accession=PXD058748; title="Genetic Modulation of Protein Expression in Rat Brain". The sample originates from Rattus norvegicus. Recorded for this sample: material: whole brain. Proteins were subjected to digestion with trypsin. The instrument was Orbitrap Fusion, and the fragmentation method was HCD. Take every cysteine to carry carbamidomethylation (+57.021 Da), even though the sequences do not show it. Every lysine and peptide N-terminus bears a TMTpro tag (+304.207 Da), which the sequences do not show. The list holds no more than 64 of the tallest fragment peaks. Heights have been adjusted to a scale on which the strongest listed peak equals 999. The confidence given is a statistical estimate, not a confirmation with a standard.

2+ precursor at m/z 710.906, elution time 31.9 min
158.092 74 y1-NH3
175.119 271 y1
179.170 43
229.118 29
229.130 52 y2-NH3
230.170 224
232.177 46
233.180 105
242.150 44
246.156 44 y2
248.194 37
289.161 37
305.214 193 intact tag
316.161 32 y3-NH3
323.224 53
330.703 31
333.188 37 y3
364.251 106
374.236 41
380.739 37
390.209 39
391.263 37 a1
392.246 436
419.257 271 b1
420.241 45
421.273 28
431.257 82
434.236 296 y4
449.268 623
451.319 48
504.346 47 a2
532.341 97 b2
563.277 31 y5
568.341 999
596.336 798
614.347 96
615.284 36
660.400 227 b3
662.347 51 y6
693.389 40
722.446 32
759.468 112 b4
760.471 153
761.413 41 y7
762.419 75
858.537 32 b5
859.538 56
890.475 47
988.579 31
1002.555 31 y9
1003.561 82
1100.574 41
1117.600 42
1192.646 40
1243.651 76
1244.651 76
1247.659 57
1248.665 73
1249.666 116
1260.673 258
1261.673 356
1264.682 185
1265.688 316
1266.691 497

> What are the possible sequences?
1. NLQVVETSAR 99%

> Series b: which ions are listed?
b1, b2, b3, b4 and b5.

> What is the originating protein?
Rho GTPase-activating protein 35 (Arhgap35, P81128), residues 222 to 231; the same sequence is also encoded elsewhere (other genes: 1).